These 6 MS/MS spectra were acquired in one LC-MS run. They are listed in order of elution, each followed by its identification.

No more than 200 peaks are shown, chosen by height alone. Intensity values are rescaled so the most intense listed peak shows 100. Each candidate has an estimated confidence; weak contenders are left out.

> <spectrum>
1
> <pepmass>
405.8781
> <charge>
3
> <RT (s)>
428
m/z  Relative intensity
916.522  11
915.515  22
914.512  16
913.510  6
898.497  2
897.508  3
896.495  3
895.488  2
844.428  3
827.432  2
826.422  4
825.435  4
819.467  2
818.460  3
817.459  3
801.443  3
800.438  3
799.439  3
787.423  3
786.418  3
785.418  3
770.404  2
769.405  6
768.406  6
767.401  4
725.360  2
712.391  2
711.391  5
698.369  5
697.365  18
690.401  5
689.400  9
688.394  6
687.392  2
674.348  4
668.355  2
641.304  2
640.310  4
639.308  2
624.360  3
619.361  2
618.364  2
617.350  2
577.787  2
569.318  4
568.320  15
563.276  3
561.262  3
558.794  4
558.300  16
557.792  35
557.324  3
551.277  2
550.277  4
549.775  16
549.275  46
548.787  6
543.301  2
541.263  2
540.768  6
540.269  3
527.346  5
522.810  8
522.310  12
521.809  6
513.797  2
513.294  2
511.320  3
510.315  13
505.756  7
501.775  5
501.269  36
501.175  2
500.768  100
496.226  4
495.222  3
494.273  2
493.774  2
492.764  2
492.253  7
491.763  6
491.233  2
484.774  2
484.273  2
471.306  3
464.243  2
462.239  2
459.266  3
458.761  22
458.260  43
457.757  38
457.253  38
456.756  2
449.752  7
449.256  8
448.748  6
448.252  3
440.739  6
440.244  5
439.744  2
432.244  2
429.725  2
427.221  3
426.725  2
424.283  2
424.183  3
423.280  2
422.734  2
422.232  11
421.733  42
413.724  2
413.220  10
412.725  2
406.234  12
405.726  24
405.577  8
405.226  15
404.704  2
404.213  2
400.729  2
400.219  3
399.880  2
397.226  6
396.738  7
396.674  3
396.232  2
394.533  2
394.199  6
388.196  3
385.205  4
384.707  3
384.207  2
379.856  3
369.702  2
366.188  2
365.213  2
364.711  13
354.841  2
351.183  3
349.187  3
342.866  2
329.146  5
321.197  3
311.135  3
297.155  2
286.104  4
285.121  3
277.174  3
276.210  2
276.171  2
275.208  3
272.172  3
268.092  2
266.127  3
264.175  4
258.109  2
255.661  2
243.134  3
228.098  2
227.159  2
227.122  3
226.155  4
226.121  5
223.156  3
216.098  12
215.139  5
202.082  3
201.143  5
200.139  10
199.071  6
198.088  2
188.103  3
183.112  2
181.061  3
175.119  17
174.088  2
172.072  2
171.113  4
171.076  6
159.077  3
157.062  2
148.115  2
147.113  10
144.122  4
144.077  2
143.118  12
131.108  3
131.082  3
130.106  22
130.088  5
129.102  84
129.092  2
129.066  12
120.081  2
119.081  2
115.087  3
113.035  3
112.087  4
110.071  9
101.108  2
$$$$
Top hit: TNSANSNPVRR
Confidence in the match: high
Protein: Tetratricopeptide TPR_2 repeat protein (Amuc_0025, B2UL83)
Position in protein: 215-225
Protein's organism: Akkermansia muciniphila
Matched peaks: 175.119 y1, 527.346 y4, 264.175 y4^2, 321.197 y5^2, 364.711 y6^2, 421.733 y7^2, 913.510 y8, 457.253 y8^2, 500.768 y9^2, 557.792 y10^2, 216.098 b2, 510.315 y4-NH3, 255.661 y4-NH3^2, 624.360 y5-NH3, 711.391 y6-NH3, 825.435 y7-NH3, 412.725 y7-H2O^2, 413.220 y7-NH3^2, 895.488 y8-H2O, 448.252 y8-H2O^2, 491.763 y9-H2O^2, 492.253 y9-NH3^2, 548.787 y10-H2O^2, 549.275 y10-NH3^2, 198.088 b2-H2O, 199.071 b2-NH3, 285.121 b3-H2O, 286.104 b3-NH3, 188.103 a2, 399.880 precursor-H2O^3, 131.082 int. SA-CO, 159.077 int. SA, 174.088 int. NS-CO, 202.082 int. NS, 112.087 immonium R-NH3, 365.213 y6^2 13C, 413.724 y7-NH3^2 13C, 422.232 y7^2 13C, 422.734 y7^2 13C2, 457.757 y8^2 13C, 458.260 y8^2 13C2, 458.761 y8^2 13C3, 501.269 y9^2 13C, 501.775 y9^2 13C2, 511.320 y4-NH3 13C, 549.775 y10-NH3^2 13C, 550.277 y10-NH3^2 13C2, 712.391 y6-NH3 13C

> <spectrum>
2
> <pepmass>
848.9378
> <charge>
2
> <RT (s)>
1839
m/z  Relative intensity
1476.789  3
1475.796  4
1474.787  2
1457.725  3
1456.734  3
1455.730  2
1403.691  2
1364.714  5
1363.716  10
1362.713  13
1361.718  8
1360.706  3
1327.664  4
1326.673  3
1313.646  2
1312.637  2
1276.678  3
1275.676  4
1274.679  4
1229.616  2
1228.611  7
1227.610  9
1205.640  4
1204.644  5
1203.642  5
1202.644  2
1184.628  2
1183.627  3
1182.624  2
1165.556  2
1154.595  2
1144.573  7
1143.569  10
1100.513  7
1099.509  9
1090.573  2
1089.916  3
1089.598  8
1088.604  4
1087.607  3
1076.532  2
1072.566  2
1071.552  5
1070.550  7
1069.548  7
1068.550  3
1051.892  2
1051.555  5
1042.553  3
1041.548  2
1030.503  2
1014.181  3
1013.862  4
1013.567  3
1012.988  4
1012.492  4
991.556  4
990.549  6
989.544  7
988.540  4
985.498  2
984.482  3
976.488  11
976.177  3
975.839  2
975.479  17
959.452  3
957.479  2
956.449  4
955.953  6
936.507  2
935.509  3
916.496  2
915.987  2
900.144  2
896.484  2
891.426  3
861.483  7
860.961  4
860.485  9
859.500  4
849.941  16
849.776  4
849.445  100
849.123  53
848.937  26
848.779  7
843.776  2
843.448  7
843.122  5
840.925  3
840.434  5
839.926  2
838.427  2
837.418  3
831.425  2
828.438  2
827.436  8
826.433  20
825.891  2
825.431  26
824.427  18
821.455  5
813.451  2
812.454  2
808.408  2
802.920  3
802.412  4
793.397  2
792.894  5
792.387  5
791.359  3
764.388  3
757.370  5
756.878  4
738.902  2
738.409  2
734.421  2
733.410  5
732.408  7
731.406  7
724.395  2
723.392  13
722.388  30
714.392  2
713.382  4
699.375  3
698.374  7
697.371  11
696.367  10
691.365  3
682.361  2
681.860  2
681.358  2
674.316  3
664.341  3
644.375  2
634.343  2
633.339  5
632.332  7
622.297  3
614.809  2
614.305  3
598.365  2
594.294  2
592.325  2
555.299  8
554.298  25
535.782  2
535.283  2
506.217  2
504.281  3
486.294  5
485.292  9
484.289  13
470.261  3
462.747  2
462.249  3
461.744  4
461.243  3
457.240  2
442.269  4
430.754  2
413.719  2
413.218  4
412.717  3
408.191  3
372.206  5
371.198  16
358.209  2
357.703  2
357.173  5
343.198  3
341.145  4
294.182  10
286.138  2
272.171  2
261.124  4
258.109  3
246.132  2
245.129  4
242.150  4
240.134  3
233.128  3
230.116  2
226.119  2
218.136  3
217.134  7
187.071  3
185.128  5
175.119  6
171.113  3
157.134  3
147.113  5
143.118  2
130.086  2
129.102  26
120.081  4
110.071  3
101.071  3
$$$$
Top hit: IAGEVKDFDPAPYFK
Confidence in the match: high
Protein: 3-oxoacyl-[acyl-carrier-protein] synthase 2 (Amuc_1327, B2UKM8)
Position in protein: 50-64
Protein's organism: Akkermansia muciniphila
Matched peaks: 147.113 y1, 294.182 y2, 554.298 y4, 722.388 y6, 837.418 y7, 984.482 y8, 1099.509 y9, 1227.610 y10, 614.305 y10^2, 1326.673 y11, 756.878 y13^2, 792.387 y14^2, 185.128 b2, 242.150 b3, 470.261 b5, 713.382 b7, 975.479 b9, 1143.569 b11, 1403.691 b13, 129.102 y1-H2O, 130.086 y1-NH3, 157.134 a2, 442.269 a5, 839.926 precursor-H2O^2, 848.937 precursor^2, 258.109 int. AGE, 286.138 int. GEV, 343.198 int. VKD, 408.191 int. PYF, 120.081 immonium F, 555.299 y4 13C, 614.809 y10^2 13C, 714.392 b7 13C, 723.392 y6 13C, 724.395 y6 13C2, 792.894 y14^2 13C, 793.397 y14^2 13C2, 838.427 y7 13C, 840.434 precursor-H2O^2 13C, 976.488 b9 13C, 1100.513 y9 13C, 1144.573 b11 13C, 1228.611 y10 13C, 1229.616 y10 13C2
Probable co-eluting peptide: RVDIPDQPFISADVEKVQTVER (3+), giving 175.119 y1, 484.289 b4, 504.281 y4, 632.332 y5, 696.367 b6, 731.406 y6, 824.427 b7, 859.500 y7, 988.540 y8, 1068.550 b9, 1087.607 y9, 1202.644 y10, 1360.706 y12

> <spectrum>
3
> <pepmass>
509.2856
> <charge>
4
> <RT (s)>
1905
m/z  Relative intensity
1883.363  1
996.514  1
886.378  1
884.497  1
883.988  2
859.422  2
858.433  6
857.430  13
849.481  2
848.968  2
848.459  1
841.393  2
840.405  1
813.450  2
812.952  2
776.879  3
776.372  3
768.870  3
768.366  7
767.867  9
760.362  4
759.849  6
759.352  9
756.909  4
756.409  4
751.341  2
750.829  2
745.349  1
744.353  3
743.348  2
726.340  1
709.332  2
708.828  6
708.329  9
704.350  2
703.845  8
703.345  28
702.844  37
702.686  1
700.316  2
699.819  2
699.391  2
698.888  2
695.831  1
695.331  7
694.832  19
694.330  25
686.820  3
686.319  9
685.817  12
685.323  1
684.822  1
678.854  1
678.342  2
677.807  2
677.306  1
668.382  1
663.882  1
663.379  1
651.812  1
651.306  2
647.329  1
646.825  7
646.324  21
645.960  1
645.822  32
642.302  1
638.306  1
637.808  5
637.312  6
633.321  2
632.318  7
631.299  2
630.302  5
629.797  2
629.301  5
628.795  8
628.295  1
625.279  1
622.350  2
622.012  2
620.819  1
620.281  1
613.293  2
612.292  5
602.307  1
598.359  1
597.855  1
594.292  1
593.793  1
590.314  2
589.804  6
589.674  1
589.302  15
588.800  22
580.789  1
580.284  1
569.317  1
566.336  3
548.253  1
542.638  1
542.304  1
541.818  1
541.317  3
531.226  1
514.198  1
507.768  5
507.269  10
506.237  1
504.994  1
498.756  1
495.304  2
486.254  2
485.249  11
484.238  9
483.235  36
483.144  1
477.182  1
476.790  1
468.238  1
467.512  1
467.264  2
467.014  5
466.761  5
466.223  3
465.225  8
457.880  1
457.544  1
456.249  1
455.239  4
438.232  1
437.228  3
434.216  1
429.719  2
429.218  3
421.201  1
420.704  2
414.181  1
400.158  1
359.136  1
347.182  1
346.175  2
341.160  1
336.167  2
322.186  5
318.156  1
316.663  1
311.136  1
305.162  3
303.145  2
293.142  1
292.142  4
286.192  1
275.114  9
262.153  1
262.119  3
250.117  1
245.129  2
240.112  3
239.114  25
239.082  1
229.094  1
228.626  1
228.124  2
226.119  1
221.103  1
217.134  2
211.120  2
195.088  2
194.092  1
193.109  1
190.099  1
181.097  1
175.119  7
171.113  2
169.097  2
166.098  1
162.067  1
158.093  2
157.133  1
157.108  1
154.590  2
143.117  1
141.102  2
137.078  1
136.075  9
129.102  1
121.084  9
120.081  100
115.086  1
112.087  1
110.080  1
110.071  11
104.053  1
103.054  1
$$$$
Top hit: VAPAALDAMIEKVGLSHRR
Confidence in the match: fairly high
Protein: ABC transporter related (Amuc_0335, B2UMW8)
Position in protein: 119-137
Protein's organism: Akkermansia muciniphila
Matched peaks: 175.119 y1, 476.790 y8^2, 541.317 y9^2, 597.855 y10^2, 663.379 y11^2, 756.409 y13^2, 812.952 y14^2, 542.304 y14^3, 883.988 y16^2, 622.012 y17^3, 466.761 y17^4, 171.113 b2, 157.108 y1-H2O, 158.093 y1-NH3, 143.117 a2, 104.053 immonium M, 110.071 immonium H, 112.087 immonium R-NH3, 467.014 y17^4 13C, 467.264 y17^4 13C2, 467.512 y17^4 13C3, 541.818 y9^2 13C, 542.638 y14^3 13C, 598.359 y10^2 13C, 622.350 y17^3 13C, 663.882 y11^2 13C, 756.909 y13^2 13C, 813.450 y14^2 13C, 884.497 y16^2 13C
Probable co-eluting peptide: HTPFFNNYRPQFYFR (4+), giving 239.114 b2, 322.186 y2, 336.167 b3, 483.235 b4, 485.249 y3, 630.302 b5, 632.318 y4, 857.430 y6

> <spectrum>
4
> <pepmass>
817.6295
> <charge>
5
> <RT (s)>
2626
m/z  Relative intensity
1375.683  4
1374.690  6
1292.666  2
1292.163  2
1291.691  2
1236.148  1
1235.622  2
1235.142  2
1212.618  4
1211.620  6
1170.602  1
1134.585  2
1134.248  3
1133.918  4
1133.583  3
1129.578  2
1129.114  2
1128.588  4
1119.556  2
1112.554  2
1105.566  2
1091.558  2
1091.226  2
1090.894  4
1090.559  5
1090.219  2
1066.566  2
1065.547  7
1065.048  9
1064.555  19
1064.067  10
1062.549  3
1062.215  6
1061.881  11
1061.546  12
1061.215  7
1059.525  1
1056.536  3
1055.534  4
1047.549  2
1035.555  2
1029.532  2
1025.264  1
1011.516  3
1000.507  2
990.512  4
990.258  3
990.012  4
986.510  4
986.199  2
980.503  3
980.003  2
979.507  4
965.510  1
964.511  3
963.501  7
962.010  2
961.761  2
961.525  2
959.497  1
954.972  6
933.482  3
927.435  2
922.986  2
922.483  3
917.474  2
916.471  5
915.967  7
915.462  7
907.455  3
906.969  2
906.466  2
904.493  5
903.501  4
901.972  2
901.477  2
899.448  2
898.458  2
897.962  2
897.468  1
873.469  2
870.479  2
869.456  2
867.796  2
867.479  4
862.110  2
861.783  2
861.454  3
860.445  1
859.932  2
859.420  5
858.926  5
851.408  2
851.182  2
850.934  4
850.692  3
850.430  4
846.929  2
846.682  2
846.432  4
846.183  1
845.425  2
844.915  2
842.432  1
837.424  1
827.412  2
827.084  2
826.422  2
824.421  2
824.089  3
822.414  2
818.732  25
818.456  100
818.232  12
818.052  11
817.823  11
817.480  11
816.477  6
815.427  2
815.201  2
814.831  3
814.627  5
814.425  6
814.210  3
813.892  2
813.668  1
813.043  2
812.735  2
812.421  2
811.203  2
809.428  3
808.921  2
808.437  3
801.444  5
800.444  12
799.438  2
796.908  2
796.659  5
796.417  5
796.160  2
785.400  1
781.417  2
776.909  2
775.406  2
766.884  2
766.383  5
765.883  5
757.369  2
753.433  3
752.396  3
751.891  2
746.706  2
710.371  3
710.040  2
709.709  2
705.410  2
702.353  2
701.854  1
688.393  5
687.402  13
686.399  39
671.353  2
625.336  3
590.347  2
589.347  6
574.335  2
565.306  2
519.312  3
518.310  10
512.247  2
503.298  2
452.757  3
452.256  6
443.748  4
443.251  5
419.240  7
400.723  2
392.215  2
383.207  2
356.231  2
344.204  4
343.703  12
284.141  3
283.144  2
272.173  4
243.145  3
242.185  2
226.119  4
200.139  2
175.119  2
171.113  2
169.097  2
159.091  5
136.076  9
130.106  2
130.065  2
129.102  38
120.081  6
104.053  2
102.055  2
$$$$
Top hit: KNLFANKSPEGSEQWLKPWVELKYFTYNPAVFPR
Confidence in the match: high
Protein: PUA domain containing protein (Amuc_1818, B2UN25)
Position in protein: 32-65
Protein's organism: Akkermansia muciniphila
Matched peaks: 175.119 y1, 272.173 y2, 419.240 y3, 518.310 y4, 589.347 y5, 686.399 y6, 343.703 y6^2, 800.444 y7, 400.723 y7^2, 963.501 y8, 1064.555 y9, 1211.620 y10, 1374.690 y11, 751.891 y12^2, 808.437 y13^2, 922.483 y15^2, 1064.067 y17^2, 709.709 y17^3, 1061.215 y26^3, 1090.219 y27^3, 243.145 b2, 356.231 b3, 503.298 b4, 574.335 b5, 903.501 b8, 452.256 b8^2, 565.306 b10^2, 701.854 b13^2, 765.883 b14^2, 858.926 b15^2, 915.462 b16^2, 979.507 b17^2, 1170.602 b20^2, 1235.142 b21^2, 1291.691 b22^2, 861.454 b22^3, 1133.583 b28^3, 392.215 y7-NH3^2, 1055.534 y17-NH3^2, 226.119 b2-NH3, 671.353 b6-NH3, 799.438 b7-NH3, 443.251 b8-H2O^2, 757.369 b14-NH3^2, 906.466 b16-H2O^2, 169.097 int. PA, 171.113 int. AV, 242.185 int. LK, 284.141 int. PW, 383.207 int. PWV, 625.336 int. PWVEL, 753.433 int. PWVELK, 102.055 immonium E, 120.081 immonium F, 136.076 immonium Y, 159.091 immonium W, 344.204 y6^2 13C, 452.757 b8^2 13C, 519.312 y4 13C, 590.347 y5 13C, 687.402 y6 13C, 702.353 b13^2 13C, 710.040 y17^3 13C, 710.371 y17^3 13C2, 752.396 y12^2 13C, 766.383 b14^2 13C, 766.884 b14^2 13C2, 801.444 y7 13C, 861.783 b22^3 13C, 906.969 b16-H2O^2 13C, 915.967 b16^2 13C, 916.471 b16^2 13C2, 922.986 y15^2 13C, 964.511 y8 13C, 965.510 y8 13C2, 980.003 b17^2 13C, 980.503 b17^2 13C2, 1061.546 y26^3 13C, 1061.881 y26^3 13C2, 1062.215 y26^3 13C3, 1090.559 y27^3 13C, 1090.894 y27^3 13C2, 1091.226 y27^3 13C3, 1133.918 b28^3 13C, 1134.248 b28^3 13C2, 1134.585 b28^3 13C3, 1212.618 y10 13C, 1375.683 y11 13C

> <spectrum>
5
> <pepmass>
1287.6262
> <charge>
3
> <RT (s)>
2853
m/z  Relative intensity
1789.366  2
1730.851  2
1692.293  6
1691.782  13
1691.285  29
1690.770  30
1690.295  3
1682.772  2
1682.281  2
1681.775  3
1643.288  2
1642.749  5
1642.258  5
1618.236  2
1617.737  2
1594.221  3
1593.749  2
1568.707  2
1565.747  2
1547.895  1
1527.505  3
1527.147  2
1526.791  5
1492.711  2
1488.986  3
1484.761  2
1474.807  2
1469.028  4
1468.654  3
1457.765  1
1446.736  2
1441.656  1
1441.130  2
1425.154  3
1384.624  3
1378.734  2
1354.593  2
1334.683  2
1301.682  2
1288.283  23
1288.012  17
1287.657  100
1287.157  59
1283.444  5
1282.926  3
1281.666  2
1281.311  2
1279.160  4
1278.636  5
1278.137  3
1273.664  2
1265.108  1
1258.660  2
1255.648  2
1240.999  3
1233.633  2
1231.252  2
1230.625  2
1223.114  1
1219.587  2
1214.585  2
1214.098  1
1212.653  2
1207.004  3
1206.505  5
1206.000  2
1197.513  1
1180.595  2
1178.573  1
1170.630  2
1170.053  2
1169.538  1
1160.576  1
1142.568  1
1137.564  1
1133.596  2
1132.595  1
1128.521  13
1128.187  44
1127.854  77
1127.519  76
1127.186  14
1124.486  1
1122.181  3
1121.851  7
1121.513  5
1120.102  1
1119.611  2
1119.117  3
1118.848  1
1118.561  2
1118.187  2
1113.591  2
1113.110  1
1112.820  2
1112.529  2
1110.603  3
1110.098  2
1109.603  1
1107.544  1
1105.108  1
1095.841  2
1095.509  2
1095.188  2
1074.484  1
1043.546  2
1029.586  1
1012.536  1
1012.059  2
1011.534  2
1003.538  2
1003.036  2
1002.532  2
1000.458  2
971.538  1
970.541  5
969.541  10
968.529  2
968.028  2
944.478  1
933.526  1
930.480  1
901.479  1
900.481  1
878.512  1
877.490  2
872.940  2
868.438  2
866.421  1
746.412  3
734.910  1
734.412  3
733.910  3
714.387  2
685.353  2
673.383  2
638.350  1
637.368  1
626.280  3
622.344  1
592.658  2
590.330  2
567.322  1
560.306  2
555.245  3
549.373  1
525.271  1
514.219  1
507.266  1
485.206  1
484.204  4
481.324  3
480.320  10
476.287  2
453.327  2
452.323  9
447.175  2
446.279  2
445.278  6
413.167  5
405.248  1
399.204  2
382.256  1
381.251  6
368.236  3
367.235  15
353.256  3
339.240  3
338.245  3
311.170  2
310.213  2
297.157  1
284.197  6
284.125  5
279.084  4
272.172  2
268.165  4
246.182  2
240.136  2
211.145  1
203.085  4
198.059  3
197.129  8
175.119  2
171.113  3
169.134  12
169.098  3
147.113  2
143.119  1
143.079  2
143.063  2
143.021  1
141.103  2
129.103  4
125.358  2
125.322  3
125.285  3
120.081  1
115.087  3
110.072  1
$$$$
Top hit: IGLPVPPGFTITTEVCTYYYDHGCTYPAQLDAQVK
Confidence in the match: fairly high
Protein: Pyruvate, phosphate dikinase (Amuc_1974, B2UNS1)
Position in protein: 47-81
Protein's organism: Akkermansia muciniphila
Matched peaks: 147.113 y1, 246.182 y2, 445.278 y4, 560.306 y5, 673.383 y6, 969.541 y9, 1132.595 y10, 1441.656 y25^2, 1594.221 y28^2, 171.113 b2, 284.197 b3, 381.251 b4, 480.320 b5, 878.512 b9, 129.103 y1-H2O, 143.119 a2, 353.256 a4, 452.323 a5, 110.072 immonium H, 120.081 immonium F, 382.256 b4 13C, 446.279 y4 13C, 453.327 a5 13C, 481.324 b5 13C, 970.541 y9 13C, 971.538 y9 13C2

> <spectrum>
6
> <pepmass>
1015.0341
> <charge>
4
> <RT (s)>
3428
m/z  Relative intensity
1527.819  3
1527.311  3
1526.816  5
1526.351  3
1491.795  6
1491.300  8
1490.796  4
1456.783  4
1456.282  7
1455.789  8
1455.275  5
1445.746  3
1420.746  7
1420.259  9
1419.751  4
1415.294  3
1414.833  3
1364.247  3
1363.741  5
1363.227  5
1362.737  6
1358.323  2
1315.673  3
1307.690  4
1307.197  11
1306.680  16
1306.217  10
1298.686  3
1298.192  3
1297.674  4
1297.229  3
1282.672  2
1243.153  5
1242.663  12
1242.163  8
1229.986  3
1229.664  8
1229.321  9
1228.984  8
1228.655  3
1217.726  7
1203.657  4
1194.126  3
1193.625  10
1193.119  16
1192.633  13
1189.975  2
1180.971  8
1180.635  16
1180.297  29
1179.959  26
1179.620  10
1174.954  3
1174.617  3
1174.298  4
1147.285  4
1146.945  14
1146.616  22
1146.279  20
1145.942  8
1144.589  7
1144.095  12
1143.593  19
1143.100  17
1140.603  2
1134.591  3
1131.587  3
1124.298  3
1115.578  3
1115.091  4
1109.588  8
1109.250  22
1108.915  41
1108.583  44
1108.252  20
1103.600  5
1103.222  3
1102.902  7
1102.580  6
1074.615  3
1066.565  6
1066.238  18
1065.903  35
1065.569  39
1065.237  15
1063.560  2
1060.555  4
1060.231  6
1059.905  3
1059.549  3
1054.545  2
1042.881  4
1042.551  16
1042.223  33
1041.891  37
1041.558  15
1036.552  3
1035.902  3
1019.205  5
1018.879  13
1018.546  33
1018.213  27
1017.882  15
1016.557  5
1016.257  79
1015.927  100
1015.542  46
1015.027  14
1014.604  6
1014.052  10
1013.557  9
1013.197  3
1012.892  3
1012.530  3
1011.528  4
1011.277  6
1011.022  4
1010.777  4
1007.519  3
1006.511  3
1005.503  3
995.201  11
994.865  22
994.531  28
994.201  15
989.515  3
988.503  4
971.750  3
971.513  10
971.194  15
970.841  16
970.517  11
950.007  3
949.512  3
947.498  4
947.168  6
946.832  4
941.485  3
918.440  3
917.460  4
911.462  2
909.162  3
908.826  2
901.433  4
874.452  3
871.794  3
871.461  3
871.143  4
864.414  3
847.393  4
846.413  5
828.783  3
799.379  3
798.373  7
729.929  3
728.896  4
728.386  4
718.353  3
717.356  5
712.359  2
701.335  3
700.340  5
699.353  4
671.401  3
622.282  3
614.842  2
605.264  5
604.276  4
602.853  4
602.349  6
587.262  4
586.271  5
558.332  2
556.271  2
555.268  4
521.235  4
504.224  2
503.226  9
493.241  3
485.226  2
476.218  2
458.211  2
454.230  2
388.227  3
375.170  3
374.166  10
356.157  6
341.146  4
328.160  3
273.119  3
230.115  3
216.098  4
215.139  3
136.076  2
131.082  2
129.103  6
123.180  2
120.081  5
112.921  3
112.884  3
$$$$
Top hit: SANTFTLEAAAAANIQVVGSDKGSQAVHDLIVAYQANRR
Confidence in the match: high
Protein: Large ribosomal subunit protein uL4 (rplD, B2UMT9)
Position in protein: 2-40
Protein's organism: Akkermansia muciniphila
Matched peaks: 602.349 y10^2, 728.386 y12^2, 949.512 y17^2, 1143.100 y21^2, 1192.633 y22^2, 1242.163 y23^2, 1306.217 y24^2, 871.143 y24^3, 1362.737 y25^2, 908.826 y25^3, 1419.751 y26^2, 946.832 y26^3, 1455.275 y27^2, 970.517 y27^3, 1490.796 y28^2, 994.201 y28^3, 1017.882 y29^3, 1041.558 y30^3, 1065.237 y31^3, 1108.252 y32^3, 1145.942 y33^3, 1179.620 y34^3, 1228.655 y35^3, 273.119 b3, 374.166 b4, 521.235 b5, 622.282 b6, 864.414 b8, 1134.591 y21-NH3^2, 1297.674 y24-NH3^2, 356.157 b4-H2O, 503.226 b5-H2O, 604.276 b6-H2O, 605.264 b6-NH3, 717.356 b7-H2O, 846.413 b8-H2O, 847.393 b8-NH3, 918.440 b9-NH3, 131.082 a2, 493.241 a5, 1010.777 precursor-NH3^4, 1015.027 precursor^4, 328.160 int. AAAN, 120.081 immonium F, 136.076 immonium Y, 375.170 b4 13C, 602.853 y10^2 13C, 718.353 b7-H2O 13C, 909.162 y25^3 13C, 947.168 y26^3 13C, 947.498 y26^3 13C2, 950.007 y17^2 13C, 994.531 y28^3 13C, 994.865 y28^3 13C2, 995.201 y28^3 13C3, 1011.022 precursor-NH3^4 13C, 1011.277 precursor-NH3^4 13C2, 1011.528 precursor-NH3^4 13C3, 1018.213 y29^3 13C, 1018.546 y29^3 13C2, 1018.879 y29^3 13C3, 1041.891 y30^3 13C, 1042.223 y30^3 13C2, 1042.551 y30^3 13C3, 1065.569 y31^3 13C, 1065.903 y31^3 13C2, 1066.238 y31^3 13C3, 1108.583 y32^3 13C, 1108.915 y32^3 13C2, 1109.250 y32^3 13C3, 1143.593 y21^2 13C, 1144.095 y21^2 13C2, 1144.589 y21^2 13C3, 1146.279 y33^3 13C, 1146.616 y33^3 13C2, 1146.945 y33^3 13C3, 1179.959 y34^3 13C, 1180.297 y34^3 13C2, 1180.635 y34^3 13C3, 1228.984 y35^3 13C, 1229.321 y35^3 13C2, 1229.664 y35^3 13C3, 1242.663 y23^2 13C, 1420.259 y26^2 13C, 1455.789 y27^2 13C, 1456.282 y27^2 13C2, 1456.783 y27^2 13C3, 1491.300 y28^2 13C, 1491.795 y28^2 13C2

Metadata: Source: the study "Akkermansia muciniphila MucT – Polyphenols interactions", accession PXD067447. Taxon: Akkermansia muciniphila ATCC BAA-835. Conditions of this sample: strain: MucT (ATCC BAA-835); material: cells; medium: basal medium; treatment: vehicle control; time: 12 h. The protease used was trypsin. For these measurements the instrument was Orbitrap Exploris 480 and fragmentation was done by HCD.